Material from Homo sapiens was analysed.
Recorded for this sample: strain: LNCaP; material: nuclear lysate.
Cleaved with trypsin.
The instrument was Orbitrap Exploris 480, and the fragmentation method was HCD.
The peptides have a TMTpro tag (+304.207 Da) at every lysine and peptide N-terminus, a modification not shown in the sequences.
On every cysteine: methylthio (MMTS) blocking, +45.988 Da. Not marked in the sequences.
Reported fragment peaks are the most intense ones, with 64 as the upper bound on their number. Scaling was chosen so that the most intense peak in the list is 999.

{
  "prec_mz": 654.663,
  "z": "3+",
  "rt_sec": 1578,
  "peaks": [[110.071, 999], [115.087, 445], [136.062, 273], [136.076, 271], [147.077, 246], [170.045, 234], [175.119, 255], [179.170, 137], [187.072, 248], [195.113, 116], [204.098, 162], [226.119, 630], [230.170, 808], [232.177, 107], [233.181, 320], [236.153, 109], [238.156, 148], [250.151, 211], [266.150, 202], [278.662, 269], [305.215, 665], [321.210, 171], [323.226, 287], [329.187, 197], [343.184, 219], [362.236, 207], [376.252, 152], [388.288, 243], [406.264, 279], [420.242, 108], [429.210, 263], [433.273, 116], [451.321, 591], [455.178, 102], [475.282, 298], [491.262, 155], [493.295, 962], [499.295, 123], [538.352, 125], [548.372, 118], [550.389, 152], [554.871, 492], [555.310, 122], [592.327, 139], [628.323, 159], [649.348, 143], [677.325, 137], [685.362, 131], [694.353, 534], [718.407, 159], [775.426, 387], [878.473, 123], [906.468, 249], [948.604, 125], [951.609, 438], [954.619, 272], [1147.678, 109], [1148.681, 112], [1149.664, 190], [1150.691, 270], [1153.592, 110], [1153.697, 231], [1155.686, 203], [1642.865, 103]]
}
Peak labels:
imm(H)	110.07
y1	147.08
y2-NH3	187.07
y2	204.10
int(PPA)	266.15
whole tag	305.22
b1	406.26
y4	429.21
b2-H2O	475.28
int(PPAPQ)	491.26
b2	493.30
int(PQHPPA)	628.32
y7-NH3	677.33
y7	694.35
b4	718.41
b5	775.43
a6	878.47
b6	906.47
Rank 1: TSPQGMPQHPPAPQGQ [99%]
Chemical formula: C78[13C]7H133N23[15N]2O26S | Theoretical neutral mass: 1960.9750 Da | Matched intensity: 37% | Backbone bonds with an ion: 9 of 15 | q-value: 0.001 | From protein: Far upstream element-binding protein 1 (FUBP1, Q96AE4) | Neutral mass: 1960.967 Da | Cleavage: one end was not made by the enzyme | Order not fixed by the main ion series: P3-Q4, P7-H9, P10-A12, P13-Q14